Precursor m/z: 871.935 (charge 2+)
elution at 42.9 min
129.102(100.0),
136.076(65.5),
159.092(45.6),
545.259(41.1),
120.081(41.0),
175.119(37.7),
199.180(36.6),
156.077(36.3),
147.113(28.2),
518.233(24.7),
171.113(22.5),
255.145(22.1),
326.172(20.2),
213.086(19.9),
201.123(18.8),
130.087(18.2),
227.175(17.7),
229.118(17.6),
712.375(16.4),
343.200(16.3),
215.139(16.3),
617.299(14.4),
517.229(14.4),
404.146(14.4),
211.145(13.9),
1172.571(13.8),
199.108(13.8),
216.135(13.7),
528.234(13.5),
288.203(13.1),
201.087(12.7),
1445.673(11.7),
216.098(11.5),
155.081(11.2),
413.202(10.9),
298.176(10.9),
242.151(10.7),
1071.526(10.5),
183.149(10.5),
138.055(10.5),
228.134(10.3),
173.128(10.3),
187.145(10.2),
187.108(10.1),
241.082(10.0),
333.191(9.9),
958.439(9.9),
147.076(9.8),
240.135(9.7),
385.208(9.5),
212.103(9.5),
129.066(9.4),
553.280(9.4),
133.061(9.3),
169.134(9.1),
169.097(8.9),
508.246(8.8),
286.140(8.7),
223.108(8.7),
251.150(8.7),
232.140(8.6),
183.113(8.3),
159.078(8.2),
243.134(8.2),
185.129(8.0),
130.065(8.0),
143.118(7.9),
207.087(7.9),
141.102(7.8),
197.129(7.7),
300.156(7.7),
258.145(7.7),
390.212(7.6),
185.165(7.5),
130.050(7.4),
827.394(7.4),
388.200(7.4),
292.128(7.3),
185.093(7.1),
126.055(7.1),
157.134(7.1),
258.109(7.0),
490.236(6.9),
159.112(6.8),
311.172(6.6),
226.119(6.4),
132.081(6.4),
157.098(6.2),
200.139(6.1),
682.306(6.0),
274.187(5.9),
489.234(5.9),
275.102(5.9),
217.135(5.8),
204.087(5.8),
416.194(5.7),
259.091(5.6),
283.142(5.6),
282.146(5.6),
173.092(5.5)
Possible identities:
  TPVSWTLMDHTGELR [probable]
Theoretical neutral mass: 1741.8458 Da | Bond coverage: 10 of 14 | Taxon: Mus musculus | Peptide ends: one end was not made by the enzyme | Stretches of unproven order: T1-P2, H10-E13
Peak identities: 159.09 = imm. W; 171.11 = a(2); 175.12 = y(1); 199.11 = b(2); 288.20 = y(2); 298.18 = b(3); 385.21 = b(4); 553.28 = b(5)-H2O; 712.38 = y(6); 827.39 = y(7); 958.44 = y(8); 1071.53 = y(9); 1172.57 = y(10); 1445.67 = y(12)

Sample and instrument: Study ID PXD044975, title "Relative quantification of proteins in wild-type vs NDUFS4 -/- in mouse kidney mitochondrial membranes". Taxonomy: Mus musculus. Sample details: material: kidney mitochondrial membranes; genotype: Ndufs4 knockout (-/-); health: Leigh syndrome model; time: age 4-5 weeks. The sample was digested using trypsin. Fragmentation was carried out by HCD, with Q Exactive HF as the instrument.